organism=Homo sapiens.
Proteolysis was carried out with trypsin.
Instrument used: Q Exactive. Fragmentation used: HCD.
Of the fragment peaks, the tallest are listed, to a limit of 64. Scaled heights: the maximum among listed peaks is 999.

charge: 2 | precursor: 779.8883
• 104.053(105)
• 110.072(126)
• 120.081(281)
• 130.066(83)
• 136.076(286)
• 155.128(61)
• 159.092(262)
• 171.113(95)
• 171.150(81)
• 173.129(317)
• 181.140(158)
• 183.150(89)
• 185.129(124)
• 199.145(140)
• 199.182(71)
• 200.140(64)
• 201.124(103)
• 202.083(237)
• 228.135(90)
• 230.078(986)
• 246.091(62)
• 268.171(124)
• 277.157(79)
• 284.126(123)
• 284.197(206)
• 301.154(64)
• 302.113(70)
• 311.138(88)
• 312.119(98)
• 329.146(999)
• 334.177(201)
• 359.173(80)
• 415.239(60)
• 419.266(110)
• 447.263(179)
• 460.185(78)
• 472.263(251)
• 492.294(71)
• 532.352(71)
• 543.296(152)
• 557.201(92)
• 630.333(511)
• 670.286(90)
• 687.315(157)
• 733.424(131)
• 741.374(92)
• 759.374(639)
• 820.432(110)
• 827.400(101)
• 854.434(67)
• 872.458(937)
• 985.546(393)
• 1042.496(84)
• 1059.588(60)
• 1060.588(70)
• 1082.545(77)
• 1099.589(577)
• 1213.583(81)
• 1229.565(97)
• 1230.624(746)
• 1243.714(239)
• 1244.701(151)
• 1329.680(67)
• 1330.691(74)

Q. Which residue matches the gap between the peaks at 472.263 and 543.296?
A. The two peaks differ by 71.033; this matches alanine (A), residue mass 71.037.

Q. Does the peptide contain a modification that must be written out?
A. Yep: a heavy SILAC label on R14.

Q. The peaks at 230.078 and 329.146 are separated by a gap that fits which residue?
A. Taking the difference yields 99.068, in agreement with valine (V), residue mass 99.068.

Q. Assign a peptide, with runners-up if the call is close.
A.
- NDVMNLLESAGFSR(+6.02) | very high

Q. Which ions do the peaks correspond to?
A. {"181.140": "y1", "268.171": "y2", "415.239": "y3", "472.263": "y4", "543.296": "y5", "630.333": "y6", "759.374": "y7", "872.458": "y8", "985.546": "y9", "1099.589": "y10", "1230.624": "y11", "1329.680": "y12", "230.078": "b2", "329.146": "b3", "460.185": "b4", "687.315": "b6", "741.374": "y7-H2O", "1082.545": "y10-NH3", "1213.583": "y11-NH3", "311.138": "b3-H2O", "312.119": "b3-NH3", "557.201": "b5-NH3", "670.286": "b6-NH3", "202.083": "a2", "301.154": "a3", "200.140": "internal-NL-CO", "228.135": "internal-NL", "246.091": "internal-MN", "359.173": "internal-MNL", "104.053": "immonium M", "120.081": "immonium F", "1330.691": "y12+i"}

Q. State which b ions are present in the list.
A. b2, b3, b4 and b6.

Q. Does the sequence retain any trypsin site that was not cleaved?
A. The peptide contains none.

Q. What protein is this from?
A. Structural maintenance of chromosomes protein 3 (SMC3, Q9UQE7), residues 119 to 132.

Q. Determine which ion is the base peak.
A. You are looking at b3 at m/z 329.146, which corresponds to the first 3 residues (NDV), charge 1+.